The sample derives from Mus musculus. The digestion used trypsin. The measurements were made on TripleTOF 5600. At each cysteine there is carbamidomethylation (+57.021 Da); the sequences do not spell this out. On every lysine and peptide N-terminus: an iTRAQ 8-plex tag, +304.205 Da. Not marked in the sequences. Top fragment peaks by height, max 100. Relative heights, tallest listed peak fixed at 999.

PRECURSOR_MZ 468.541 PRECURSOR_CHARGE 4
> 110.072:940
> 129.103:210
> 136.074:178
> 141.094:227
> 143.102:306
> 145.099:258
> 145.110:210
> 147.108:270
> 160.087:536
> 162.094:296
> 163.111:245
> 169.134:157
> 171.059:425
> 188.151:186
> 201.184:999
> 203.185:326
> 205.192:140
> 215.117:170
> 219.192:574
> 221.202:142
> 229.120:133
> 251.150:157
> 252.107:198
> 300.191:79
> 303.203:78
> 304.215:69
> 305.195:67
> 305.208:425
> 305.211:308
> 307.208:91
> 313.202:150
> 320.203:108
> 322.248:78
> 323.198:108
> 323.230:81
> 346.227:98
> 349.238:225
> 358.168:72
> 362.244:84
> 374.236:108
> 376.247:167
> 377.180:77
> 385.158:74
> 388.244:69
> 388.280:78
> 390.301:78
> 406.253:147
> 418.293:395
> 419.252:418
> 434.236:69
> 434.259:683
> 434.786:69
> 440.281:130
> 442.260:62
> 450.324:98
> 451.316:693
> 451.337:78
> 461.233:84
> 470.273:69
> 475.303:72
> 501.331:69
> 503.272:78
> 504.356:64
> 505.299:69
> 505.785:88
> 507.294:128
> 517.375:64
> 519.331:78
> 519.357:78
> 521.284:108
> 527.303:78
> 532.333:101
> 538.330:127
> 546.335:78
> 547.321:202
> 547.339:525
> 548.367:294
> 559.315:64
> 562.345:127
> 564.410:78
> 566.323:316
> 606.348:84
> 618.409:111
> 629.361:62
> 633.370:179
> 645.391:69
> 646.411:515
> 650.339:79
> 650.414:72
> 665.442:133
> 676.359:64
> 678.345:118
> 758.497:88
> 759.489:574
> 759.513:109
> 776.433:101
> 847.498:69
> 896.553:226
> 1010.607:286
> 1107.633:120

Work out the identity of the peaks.
451.32 is y1, 564.41 is y2, 665.44 is y3, 434.26 is b1, 547.34 is b2, 646.41 is b3, 759.49 is b4, 896.55 is b5, 1010.61 is b6, 1107.63 is b7, 645.39 is b9-H2O++, 406.25 is a1, 618.41 is a3, 110.07 is Imm-H, 305.21 is cleaved tag

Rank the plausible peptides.
ELVLHNPVTLK [99%]

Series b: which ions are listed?
b1, b2, b3, b4, b5, b6 and b7.

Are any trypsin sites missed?
Missed sites: 0.